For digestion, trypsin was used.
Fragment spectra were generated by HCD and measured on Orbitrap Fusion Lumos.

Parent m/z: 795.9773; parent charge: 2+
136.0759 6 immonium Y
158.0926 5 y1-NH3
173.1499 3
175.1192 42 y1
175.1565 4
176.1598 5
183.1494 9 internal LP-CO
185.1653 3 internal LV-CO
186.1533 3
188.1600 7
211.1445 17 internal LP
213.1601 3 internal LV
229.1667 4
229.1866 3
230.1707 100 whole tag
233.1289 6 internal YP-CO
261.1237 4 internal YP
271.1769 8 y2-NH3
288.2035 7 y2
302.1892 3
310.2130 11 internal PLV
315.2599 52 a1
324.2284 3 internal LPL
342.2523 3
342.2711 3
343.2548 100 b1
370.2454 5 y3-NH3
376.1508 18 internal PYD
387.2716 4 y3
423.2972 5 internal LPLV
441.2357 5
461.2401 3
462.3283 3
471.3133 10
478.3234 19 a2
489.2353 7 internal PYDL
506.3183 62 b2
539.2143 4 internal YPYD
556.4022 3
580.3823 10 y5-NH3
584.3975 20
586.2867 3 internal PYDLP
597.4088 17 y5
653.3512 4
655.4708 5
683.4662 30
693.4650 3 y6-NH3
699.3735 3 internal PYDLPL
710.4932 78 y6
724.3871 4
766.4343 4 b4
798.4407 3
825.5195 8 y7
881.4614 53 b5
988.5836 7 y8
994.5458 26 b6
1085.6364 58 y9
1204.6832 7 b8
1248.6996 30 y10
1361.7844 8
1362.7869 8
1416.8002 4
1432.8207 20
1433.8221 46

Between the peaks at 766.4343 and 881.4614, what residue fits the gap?
The observed gap, 115.0271, agrees with the residue mass of aspartate (D), 115.0269.

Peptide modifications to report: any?
Yes, it bears a TMT 6/10/11-plex tag on the N-terminus.

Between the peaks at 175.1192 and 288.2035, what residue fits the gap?
The two peaks differ by 113.0843; this matches leucine or isoleucine (L/I), residue mass 113.0841.

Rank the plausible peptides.
[TMT6plex]-LYPYDLPLVLR - 99%

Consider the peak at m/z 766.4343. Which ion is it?
m/z 766.4343 corresponds to b4, i.e. the first 4 residues (LYPY), charge 1+.

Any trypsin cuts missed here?
None present.

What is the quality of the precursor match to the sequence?
The theoretical m/z is 795.9765, which gives an error of +1.0 ppm.

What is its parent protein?
ABC-type quaternary amine transporter (Synpcc7942_1406, Q31ND3), residues 347 to 357; it is shared, with other genes numbering 1.